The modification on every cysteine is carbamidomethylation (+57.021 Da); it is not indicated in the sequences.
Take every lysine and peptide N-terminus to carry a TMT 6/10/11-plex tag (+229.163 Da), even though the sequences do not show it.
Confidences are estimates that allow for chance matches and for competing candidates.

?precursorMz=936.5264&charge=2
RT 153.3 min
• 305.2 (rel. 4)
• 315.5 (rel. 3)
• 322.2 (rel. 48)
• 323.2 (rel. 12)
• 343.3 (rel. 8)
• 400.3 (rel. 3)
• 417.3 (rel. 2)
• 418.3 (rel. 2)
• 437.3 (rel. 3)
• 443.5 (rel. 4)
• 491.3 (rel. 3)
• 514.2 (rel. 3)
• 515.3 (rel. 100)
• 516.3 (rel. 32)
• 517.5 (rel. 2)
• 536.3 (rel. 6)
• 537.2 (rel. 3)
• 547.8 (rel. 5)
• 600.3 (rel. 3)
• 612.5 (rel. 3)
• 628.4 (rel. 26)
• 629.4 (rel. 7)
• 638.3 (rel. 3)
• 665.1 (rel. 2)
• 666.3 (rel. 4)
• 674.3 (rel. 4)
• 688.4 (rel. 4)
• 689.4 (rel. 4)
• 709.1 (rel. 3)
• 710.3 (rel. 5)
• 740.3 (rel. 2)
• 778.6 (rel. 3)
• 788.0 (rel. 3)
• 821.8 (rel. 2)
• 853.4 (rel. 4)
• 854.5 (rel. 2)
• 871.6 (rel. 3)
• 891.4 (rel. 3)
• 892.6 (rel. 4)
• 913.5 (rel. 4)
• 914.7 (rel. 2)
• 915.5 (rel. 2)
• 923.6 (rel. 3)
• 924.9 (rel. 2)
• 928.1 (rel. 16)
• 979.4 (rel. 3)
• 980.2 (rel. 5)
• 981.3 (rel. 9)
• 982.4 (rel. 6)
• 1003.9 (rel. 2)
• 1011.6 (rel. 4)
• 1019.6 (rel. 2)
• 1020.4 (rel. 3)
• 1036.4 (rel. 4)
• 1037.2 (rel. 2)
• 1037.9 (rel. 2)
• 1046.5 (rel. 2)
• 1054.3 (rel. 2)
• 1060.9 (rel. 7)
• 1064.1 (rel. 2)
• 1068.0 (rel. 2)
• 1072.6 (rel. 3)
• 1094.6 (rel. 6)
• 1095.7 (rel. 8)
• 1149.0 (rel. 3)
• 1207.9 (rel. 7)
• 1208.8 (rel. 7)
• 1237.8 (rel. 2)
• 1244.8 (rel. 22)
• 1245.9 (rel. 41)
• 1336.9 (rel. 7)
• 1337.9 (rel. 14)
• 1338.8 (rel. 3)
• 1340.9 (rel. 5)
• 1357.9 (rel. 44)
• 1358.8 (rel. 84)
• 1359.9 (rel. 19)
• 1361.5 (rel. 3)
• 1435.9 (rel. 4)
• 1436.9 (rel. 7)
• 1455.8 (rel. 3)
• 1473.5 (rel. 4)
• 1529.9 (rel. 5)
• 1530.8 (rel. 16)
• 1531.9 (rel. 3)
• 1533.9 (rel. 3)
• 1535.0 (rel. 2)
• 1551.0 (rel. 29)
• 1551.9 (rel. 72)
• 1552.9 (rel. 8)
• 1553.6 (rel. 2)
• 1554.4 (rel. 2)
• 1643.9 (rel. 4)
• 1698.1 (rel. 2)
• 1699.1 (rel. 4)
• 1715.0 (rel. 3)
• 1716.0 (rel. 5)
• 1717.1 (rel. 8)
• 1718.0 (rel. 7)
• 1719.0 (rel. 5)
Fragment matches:
322.2  y2 +FR
437.3  y3 +D
536.3  y4 +V
778.6  y6 +LE
891.4  y7 +L
1019.6  y8 +Q
1244.8  y10 +PQ
1357.9  y11 +L
1529.9  y13 +GD
343.3  b1 +L
400.3  b2 +G
515.3  b3 +D
628.4  b4 +L
853.4  b6 +PQ
1094.6  b8 +QL
1207.9  b9 +L
1336.9  b10 +E
1435.9  b11 +V
1551.0  b12 +D
1698.1  b13 +F
305.2  y2-NH3
1455.8  y12-NH3
1533.9  b12-NH3
516.3  b3 isotope
537.2  y4 isotope
629.4  b4 isotope
854.5  b6 isotope
1535.0  b12-NH3 isotope
First choice: LGDLPQQLLEVDFR
How sure: 99%
PTMs: only the fixed ones
Chemical formula: C82[13C]4H139N20[15N]O25
Calculated mass: 1871.0356 Da
Explained intensity: 43%
Bonds covered: 12 of 13
From protein: Ubiquitin-activating enzyme E1 1 (PAPYR_214, A0ABQ8UWM5)
Location: 307-320
Taxon: Paratrimastix pyriformis
Precursor neutral mass: 1871.038 Da
Residues whose order the peaks leave open: P5-Q6

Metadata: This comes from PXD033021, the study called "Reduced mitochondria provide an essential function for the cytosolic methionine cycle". Species: Paratrimastix pyriformis. Sample conditions: material: cells; tmt channels: differential centrifugation subcellular fractions (LOPIT). Digested with trypsin. These are CID spectra acquired on Orbitrap Fusion. Fragment masses are of low resolution, good to about 0.5 m/z.